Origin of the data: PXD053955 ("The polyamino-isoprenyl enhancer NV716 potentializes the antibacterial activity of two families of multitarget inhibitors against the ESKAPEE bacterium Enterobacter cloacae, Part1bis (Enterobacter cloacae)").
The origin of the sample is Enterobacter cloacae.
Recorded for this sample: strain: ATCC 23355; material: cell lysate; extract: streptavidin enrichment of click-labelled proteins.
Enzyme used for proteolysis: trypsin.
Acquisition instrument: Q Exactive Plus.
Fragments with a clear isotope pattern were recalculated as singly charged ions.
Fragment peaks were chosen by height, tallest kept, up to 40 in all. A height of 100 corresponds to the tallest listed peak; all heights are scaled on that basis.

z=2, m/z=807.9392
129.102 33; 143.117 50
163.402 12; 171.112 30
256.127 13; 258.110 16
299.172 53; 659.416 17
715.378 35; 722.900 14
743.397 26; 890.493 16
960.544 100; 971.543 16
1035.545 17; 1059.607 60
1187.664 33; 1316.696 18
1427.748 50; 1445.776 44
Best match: AVQEQVATEKAELAK
Estimated confidence: strong
Molecular formula: C69H119N19O25
Calculated monoisotopic mass: 1613.8625 Da
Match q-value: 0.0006
Precursor neutral mass: 1613.864 Da
Residues the ladder does not order: A1-V2, A7-E9, K10-K15
Assignments: 659.416 = y6, 960.544 = y9, 1059.607 = y10, 1187.664 = y11, 1316.696 = y12, 171.112 = b2, 299.172 = b3, 129.102 = y1-H2O, 1427.748 = y13-NH3, 143.117 = a2, 258.110 = QE internal